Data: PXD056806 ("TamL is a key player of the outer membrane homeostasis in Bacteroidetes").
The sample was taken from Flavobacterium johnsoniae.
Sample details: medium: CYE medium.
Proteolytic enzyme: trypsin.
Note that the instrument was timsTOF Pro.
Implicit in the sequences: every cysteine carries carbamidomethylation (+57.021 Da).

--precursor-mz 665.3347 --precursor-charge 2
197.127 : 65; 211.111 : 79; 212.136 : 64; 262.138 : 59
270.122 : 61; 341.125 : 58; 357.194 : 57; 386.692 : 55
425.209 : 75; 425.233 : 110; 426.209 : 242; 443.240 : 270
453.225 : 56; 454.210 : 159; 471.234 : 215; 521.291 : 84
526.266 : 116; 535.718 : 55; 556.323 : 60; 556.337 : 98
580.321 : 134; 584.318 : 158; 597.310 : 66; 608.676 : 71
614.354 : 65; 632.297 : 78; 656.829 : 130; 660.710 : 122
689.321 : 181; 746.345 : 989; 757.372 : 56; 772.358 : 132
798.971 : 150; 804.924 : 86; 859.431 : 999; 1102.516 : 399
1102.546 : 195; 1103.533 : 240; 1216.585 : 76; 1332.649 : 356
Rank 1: LNGWIGYTYSR
Reliability: medium
Could also be: LNGWLGYTYSR (very low)
These differ only by I and L, which have the same mass.
Measured neutral mass: 1328.655 Da
Annotation for the first candidate: y3 at 425.21; y4 at 526.27; y5 at 689.32; y6 at 746.35; y7 at 859.43; y9 at 1102.55; y10 at 1216.59; b4 at 471.23; b5 at 584.32; b2-NH3 at 211.11; b4-H2O at 453.23; b4-NH3 at 454.21; a4 at 443.24; a5 at 556.32; parent-NH3++ at 656.83; internal GWI at 357.19